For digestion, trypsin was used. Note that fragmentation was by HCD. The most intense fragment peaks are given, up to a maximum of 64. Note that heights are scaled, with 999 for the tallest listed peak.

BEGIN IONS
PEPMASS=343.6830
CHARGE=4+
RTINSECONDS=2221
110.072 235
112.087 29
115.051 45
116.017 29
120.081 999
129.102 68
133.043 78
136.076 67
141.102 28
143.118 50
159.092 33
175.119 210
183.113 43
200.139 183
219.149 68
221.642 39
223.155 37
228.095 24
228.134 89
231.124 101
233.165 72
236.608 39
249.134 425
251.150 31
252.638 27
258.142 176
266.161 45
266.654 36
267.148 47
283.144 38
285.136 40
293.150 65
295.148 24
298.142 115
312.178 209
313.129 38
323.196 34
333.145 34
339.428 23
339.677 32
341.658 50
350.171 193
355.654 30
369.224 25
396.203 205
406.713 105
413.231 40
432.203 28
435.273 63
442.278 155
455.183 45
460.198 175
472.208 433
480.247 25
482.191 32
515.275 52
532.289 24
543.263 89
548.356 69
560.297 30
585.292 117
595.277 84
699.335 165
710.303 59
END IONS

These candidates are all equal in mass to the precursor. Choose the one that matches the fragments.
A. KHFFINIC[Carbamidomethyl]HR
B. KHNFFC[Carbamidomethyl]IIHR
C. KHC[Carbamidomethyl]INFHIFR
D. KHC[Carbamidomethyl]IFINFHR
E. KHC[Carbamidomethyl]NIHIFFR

Option A, KHFFINIC[Carbamidomethyl]HR. Counting the matched b and y ions gives 13 for A, 3 for B, 3 for C, 4 for D and 2 for E.

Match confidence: secure
Fragment assignments:
y1 175.119
y2 312.178
y3 472.208
y3^2 236.608
y4 585.292
y4^2 293.150
y5 699.335
y5^2 350.171
y6^2 406.713
y7^2 480.247
b2 266.161
b3 413.231
b4 560.297
y2-17 295.148
y3-17 455.183
y3-17^2 228.095
y5-17^2 341.658
b2-17 249.134
b3-17 396.203
parent-17^4 339.428
int. IN-28 200.139
int. IN 228.134
int. HF 285.136
int. HFF 432.203
imm H 110.072
imm R-17 112.087
imm F 120.081
imm C(cam) 133.043
parent-17^4 M+1 339.677